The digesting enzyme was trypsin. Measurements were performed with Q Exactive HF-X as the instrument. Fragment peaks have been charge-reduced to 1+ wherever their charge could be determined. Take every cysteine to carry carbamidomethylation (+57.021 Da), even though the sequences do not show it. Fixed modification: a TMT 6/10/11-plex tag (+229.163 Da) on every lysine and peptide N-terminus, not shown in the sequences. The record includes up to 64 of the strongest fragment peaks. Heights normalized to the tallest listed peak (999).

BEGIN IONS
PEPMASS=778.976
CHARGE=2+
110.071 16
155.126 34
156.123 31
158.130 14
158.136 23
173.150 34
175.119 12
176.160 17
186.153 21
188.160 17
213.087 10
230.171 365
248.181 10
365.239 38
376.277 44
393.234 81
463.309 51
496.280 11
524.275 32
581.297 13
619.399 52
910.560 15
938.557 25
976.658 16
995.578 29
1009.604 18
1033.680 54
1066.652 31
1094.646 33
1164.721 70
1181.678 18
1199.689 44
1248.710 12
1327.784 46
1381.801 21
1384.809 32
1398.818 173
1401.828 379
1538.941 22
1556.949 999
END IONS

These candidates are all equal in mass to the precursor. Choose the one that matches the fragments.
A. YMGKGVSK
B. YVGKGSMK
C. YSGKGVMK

A (YMGKGVSK).

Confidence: very strong
Fragment assignments: 376.277 is y_1 +K, 463.309 is y_2 +S, 619.399 is y_4 +GV, 976.658 is y_5 +K, 1033.680 is y_6 +G, 1164.721 is y_7 +M, 393.234 is b_1 +Y, 524.275 is b_2 +M, 581.297 is b_3 +G, 938.557 is b_4 +K, 995.578 is b_5 +G, 1094.646 is b_6 +V, 1181.678 is b_7 +S, 365.239 is a_1, 496.280 is a_2, 910.560 is a_4, 1066.652 is a_6, 1556.949 is p, 230.171 is whole tag